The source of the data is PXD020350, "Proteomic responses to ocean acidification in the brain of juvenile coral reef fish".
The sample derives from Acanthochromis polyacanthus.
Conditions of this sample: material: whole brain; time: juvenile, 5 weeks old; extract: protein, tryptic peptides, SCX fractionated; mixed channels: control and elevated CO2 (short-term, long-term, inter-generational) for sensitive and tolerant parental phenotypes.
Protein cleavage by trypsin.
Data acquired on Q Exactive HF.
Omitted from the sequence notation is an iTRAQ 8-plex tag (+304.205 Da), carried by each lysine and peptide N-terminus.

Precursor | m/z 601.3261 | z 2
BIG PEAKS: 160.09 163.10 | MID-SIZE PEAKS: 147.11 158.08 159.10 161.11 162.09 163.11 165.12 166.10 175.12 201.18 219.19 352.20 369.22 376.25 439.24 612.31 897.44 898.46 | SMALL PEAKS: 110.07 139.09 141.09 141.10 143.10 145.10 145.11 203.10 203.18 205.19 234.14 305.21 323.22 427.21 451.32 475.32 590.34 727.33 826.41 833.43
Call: AVDGGEPPR
Probability correct: 90%
Modifications: only the fixed ones; Molecular formula: C44[13C]7H84N15[15N]O17; Precursor error: -2.4 ppm; Intensity explained: 15%; Cleavages seen: 5 of 8; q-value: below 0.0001; Precursor neutral mass: 1200.638 Da; Order not fixed by the main ion series: G4-E6
Ions assigned:
* 369.22 = y3
* 376.25 = b1
* 612.31 = y6
* 175.12 = y1
* 352.20 = y3-17
* 833.43 = b6
* 590.34 = b3
* 826.41 = y8
* 475.32 = b2
* 727.33 = y7